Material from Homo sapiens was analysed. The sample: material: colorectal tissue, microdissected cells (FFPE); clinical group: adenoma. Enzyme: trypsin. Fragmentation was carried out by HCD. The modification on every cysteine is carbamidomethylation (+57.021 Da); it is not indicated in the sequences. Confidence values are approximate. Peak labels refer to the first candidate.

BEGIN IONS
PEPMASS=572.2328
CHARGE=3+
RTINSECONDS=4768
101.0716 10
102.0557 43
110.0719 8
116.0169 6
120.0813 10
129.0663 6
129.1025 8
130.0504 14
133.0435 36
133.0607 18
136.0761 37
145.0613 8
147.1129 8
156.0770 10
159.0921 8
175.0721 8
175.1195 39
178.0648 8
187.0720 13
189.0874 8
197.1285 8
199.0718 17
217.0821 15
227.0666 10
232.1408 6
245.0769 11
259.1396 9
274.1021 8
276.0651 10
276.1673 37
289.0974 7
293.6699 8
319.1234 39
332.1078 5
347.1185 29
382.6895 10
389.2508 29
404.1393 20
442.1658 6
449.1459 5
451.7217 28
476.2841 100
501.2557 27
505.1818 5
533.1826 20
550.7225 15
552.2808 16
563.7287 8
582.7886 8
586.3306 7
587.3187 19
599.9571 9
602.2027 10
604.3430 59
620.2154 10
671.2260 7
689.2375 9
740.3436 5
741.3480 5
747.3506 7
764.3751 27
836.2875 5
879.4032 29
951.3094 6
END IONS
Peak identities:
imm(Q) 101.0716
imm(E) 102.0557
a1 133.0435
imm(W) 159.0921
int. SS 175.0721
y1 175.1195
int. GE 187.0720
int. ES-CO 189.0874
int. ES-H2O 199.0718
int. ES 217.0821
int. ED-H2O 227.0666
int. ED 245.0769
y2-NH3 259.1396
int. GES 274.1021
int. DC 276.0651
y2 276.1673
int. CQ 289.0974
y5-H2O²⁺ 293.6699
a2 319.1234
int. SED 332.1078
b2 347.1185
y6²⁺ 382.6895
y3 389.2508
b3 404.1393
y4 476.2841
b4 533.1826
y5-H2O 586.3306
y5-NH3 587.3187
b5-H2O 602.2027
y5 604.3430
b5 620.2154
b6-H2O 689.2375
y6-NH3 747.3506
y6 764.3751
b7 836.2875
y7 879.4032
b8 951.3094
Peptide call: CWGESSEDCQSLTR [secure, 99%]
Modified residues: only the fixed ones; Molecular formula: C67H103N21O28S2; Calculated mass: 1713.6723 Da; Error: +2.5 ppm; Share of listed intensity explained: 71%; Bond coverage: 11 of 13; Protein: Receptor tyrosine-protein kinase erbB-2 (ERBB2, P04626)